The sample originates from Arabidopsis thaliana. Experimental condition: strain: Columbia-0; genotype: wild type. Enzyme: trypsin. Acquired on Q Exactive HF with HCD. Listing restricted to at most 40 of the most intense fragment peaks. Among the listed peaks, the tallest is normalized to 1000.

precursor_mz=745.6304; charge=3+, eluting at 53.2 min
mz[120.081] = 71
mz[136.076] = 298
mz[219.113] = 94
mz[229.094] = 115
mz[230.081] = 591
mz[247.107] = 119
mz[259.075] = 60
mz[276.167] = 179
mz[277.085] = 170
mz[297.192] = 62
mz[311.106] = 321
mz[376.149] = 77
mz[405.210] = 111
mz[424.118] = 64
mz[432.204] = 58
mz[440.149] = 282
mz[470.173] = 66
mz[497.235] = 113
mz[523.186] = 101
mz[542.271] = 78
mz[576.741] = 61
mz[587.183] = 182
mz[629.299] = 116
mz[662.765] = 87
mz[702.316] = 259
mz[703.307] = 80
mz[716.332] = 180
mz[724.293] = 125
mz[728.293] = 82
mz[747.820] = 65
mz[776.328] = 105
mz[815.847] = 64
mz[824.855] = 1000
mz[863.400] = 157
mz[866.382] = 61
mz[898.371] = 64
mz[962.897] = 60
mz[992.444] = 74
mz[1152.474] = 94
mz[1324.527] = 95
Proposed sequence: YM(ox)EM(ox)PGGLGDC(cam)EFSSHETR (confidence 99%)
PTMs: oxidation on M2, oxidation on M4 and carbamidomethylation on C11
Precursor error: -0.9 ppm
Share of listed intensity explained: 75%
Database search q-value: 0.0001
Observed mass: 2233.869 Da
Stretches of unproven order: Y1-M2, G7-L8, G9-D10, T18-R19
Fragment ions: Imm-F at 120.08, Imm-Y at 136.08, b2-CH4SO at 247.11, int. M(ox)E-H2O at 259.08, y2 at 276.17, int. M(ox)E at 277.09, b2 at 311.11, b3-CH4SO at 376.15, y3 at 405.21, int. M(ox)EM(ox) at 424.12, y7++ at 432.20, b3 at 440.15, int. PGGLGD at 497.24, b4-CH4SO at 523.19, y4 at 542.27, y9++ at 576.74, b4 at 587.18, y5 at 629.30, y11++ at 662.77, y6 at 716.33, y13++ at 747.82, y14++ at 776.33, y15-H2O++ at 815.85, y15++ at 824.86, y7 at 863.40, y16++ at 898.37, y17++ at 962.90, y8 at 992.44, y9 at 1152.47, y11 at 1324.53